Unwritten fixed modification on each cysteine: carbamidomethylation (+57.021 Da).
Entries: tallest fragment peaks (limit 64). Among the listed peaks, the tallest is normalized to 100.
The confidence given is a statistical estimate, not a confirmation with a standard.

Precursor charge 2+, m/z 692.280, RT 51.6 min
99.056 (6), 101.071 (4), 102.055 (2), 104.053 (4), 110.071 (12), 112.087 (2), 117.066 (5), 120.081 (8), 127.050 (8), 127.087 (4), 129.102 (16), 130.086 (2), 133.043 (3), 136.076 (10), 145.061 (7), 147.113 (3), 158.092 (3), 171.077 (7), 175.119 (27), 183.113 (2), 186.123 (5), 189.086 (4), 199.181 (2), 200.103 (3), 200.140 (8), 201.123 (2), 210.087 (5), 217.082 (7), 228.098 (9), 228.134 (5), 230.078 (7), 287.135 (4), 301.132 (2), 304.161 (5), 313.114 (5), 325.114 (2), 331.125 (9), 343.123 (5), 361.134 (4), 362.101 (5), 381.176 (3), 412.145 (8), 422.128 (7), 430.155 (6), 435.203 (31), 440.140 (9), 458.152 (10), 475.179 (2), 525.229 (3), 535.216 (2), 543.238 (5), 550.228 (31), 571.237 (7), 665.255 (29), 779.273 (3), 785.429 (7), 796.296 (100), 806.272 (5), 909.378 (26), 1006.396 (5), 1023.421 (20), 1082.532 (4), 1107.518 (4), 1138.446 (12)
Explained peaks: [(175.119, "y1+"), (304.161, "y2+"), (435.203, "y3+"), (550.228, "y4+"), (665.255, "y5+"), (796.296, "y6+"), (909.378, "y7+"), (1023.421, "y8+"), (1138.446, "y9+"), (145.061, "b2+"), (361.134, "b4+"), (475.179, "b5+"), (158.092, "y1-NH3+"), (287.135, "y2-NH3+"), (779.273, "y6-NH3+"), (1006.396, "y8-NH3+"), (127.050, "b2-H2O+"), (228.098, "b3-H2O+"), (343.123, "b4-H2O+"), (458.152, "b5-NH3+"), (571.237, "b6-NH3+"), (117.066, "a2+"), (171.077, "ST-H2O internal"), (189.086, "ST internal"), (200.140, "NI-CO internal"), (217.082, "TD internal"), (228.134, "NI internal"), (230.078, "DN internal"), (313.114, "TDN-H2O internal"), (331.125, "TDN internal"), (362.101, "MDD internal"), (102.055, "immonium E"), (104.053, "immonium M"), (112.087, "immonium R-NH3")]
Hits:
  GSTDNIMDDMER: confident, 99%
Calculated monoisotopic mass: 1382.5442 Da
Intensity explained: 73%
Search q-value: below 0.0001
Protein match: T-complex protein 1 subunit theta (DPMN_046421, A0A9D4I0I3)
Position in protein: 325-336
Organism: Dreissena polymorpha

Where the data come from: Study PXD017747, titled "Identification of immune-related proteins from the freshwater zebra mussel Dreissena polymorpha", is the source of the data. This sample is of Dreissena polymorpha origin. The sample was digested using trypsin. Data were collected on Q Exactive HF.